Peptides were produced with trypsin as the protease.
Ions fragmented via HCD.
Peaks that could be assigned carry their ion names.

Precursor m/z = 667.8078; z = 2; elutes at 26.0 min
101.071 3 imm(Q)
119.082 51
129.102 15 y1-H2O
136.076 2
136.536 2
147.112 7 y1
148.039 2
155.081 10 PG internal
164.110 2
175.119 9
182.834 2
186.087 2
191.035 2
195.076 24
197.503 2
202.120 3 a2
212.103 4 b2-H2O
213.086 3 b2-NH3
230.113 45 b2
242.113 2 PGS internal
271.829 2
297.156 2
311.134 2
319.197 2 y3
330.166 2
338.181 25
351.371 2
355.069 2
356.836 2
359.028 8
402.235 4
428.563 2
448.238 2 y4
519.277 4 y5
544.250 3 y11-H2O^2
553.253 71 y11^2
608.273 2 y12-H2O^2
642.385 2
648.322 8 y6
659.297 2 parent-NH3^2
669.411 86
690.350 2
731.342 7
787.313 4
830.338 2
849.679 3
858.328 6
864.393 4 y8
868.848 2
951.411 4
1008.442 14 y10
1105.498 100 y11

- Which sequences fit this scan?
  TQPGSSEEAEATK
Chance of being right: 99%
Lower-ranked matches: nothing close